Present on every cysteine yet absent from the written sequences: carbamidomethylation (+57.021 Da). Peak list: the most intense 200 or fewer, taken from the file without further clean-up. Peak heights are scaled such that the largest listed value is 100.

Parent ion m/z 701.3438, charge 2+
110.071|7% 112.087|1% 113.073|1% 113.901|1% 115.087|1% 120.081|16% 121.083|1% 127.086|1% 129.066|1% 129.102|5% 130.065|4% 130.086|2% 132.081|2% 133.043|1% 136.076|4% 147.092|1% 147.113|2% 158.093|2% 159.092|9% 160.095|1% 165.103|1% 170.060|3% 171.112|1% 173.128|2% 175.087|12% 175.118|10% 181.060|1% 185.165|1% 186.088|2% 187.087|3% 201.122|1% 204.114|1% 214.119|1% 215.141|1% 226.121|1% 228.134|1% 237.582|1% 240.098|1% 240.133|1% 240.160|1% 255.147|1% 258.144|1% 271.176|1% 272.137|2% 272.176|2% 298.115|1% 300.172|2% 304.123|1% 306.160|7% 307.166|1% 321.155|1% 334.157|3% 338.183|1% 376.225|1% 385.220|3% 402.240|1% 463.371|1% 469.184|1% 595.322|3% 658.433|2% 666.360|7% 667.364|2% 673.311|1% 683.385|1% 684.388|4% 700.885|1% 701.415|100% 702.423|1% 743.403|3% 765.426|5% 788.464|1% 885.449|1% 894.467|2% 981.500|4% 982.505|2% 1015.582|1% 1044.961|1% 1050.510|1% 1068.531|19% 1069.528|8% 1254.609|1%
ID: FWSSEVAGSLYR, confident
Modifications: none; Bond coverage: 9 of 11; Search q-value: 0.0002; Source protein: Pro-epidermal growth factor (EGF, P01133); Taxon: Homo sapiens; Measured neutral mass: 1400.673 Da; Peptide ends: one end was not made by the enzyme; Stretches of unproven order: G8-L10
Annotated peaks:
112.09  imm. R-17
120.08  imm. F
121.08  imm. F M+1
129.07  int(AG)
136.08  imm. Y
158.09  y1-17
159.09  imm. W
160.10  imm. W M+1
171.11  int(VA)
173.13  int(SL-28)
175.12  y1
201.12  int(SL)
228.13  int(VAG)
240.13  int(GSL-18)
258.14  int(GSL)
306.16  a2
307.17  a2 M+1
321.16  y2-17
334.16  b2
338.18  y2
595.32  y5
666.36  y6
667.36  y6 M+1
765.43  y7
894.47  y8
981.50  y9
982.51  y9 M+1
1050.51  y10-18
1068.53  y10
1069.53  y10 M+1
1254.61  y11

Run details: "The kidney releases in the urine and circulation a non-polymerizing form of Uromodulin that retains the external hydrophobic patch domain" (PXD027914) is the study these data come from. The sample was prepared from Homo sapiens. Experimental condition: material: urine; method: Orbitrap Exploris 480, FAIMS 3 compensation voltages, 180 min gradient. Proteolysis: trypsin. Precursors were fragmented using HCD.